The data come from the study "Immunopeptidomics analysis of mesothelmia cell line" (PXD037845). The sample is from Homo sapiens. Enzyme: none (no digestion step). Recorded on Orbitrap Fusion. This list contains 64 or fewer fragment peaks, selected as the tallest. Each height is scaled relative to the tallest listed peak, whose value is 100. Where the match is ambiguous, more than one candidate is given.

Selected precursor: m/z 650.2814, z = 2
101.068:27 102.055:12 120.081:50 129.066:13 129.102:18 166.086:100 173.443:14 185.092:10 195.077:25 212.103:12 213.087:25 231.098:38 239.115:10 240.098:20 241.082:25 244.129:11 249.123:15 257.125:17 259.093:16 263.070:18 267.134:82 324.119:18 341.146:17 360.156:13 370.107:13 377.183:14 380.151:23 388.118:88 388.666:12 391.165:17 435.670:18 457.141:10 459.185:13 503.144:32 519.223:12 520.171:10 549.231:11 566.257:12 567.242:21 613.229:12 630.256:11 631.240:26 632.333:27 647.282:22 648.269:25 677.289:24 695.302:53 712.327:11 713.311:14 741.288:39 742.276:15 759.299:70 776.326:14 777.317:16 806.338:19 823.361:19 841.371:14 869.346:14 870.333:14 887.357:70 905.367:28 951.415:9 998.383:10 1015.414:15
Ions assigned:
m/z 166.09: y1 +F
m/z 267.13: y2 +T
m/z 259.09: b2 +EE
m/z 905.37: b7
m/z 249.12: y2-18
m/z 377.18: y3-18
m/z 241.08: b2-18
m/z 388.12: b3-18
m/z 503.14: b4-18
m/z 631.24: b5-18
m/z 713.31: b6-64
m/z 759.30: b6-18
m/z 380.15: b6-18(2+)
m/z 841.37: b7-64
m/z 887.36: b7-18
m/z 1015.41: b8-18
m/z 102.06: a1
m/z 231.10: a2
m/z 244.13: int(DK)
m/z 257.13: int(QQ)
m/z 263.07: int(M[+15.9949]D)
m/z 391.17: int(M[+15.9949]DK)
m/z 519.22: int(M[+15.9949]DKQ)
m/z 120.08: immonium F
Peptide call: EEM[+15.9949]DKQQQTF, secure
Theoretical neutral mass: 1298.5449 Da | Precursor error: +2.6 ppm | Explained intensity: 54% | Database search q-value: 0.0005 | Taxon: Homo sapiens | Neutral mass: 1298.548 Da | Order not shown by the fragments: M3-Q7